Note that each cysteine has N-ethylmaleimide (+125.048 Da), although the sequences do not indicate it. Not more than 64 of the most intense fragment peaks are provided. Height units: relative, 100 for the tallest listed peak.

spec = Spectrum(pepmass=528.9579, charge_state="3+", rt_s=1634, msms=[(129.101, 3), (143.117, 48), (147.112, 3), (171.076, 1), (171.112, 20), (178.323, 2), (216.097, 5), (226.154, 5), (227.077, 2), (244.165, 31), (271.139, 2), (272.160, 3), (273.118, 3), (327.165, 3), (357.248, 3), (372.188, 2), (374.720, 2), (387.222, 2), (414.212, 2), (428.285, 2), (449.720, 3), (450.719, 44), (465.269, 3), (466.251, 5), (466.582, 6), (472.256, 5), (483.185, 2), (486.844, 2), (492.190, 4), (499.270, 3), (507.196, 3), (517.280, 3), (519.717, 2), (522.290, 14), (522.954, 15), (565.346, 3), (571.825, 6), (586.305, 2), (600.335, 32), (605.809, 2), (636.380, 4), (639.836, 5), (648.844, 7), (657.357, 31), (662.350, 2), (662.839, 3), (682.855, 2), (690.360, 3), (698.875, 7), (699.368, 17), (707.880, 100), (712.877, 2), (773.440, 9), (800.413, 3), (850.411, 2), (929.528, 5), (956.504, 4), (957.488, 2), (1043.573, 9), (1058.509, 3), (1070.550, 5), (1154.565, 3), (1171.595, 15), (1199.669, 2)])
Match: AVTNGVNGVHAHALPK [0.99]
Mods: none | Precursor error: -0.9 ppm | Share of listed intensity explained: 75% | Bond coverage: 13 of 15 | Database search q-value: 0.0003 | Organism: Rhodotorula toruloides | Residues the ladder does not order: A1-V2, G8-V9
Peak annotations: [(129.10, "y1-H2O"), (143.12, "a2"), (147.11, "y1"), (171.11, "b2"), (216.10, "internal TN"), (226.15, "y2-H2O"), (244.17, "y2"), (271.14, "internal NGV"), (272.16, "b3"), (273.12, "internal TNG"), (357.25, "y3"), (372.19, "internal VTNG"), (387.22, "y7++"), (428.29, "y4"), (465.27, "y9++"), (472.26, "y14+++"), (522.29, "y10++"), (522.95, "precursor-H2O+++"), (565.35, "y5"), (571.83, "y11++"), (600.34, "y12++"), (605.81, "b13-H2O++"), (636.38, "y6"), (648.84, "y13-NH3++"), (657.36, "y13++"), (662.35, "b14-H2O++"), (662.84, "b14-NH3++"), (698.88, "y14-H2O++"), (699.37, "y14-NH3++"), (707.88, "y14++"), (773.44, "y7"), (929.53, "y9"), (1043.57, "y10"), (1199.67, "y12")]

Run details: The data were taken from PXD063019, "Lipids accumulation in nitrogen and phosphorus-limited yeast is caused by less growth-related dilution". The study's record names Yarrowia lipolytica and Rhodotorula toruloides. The protease here was trypsin. Tandem mass spectra were obtained by HCD.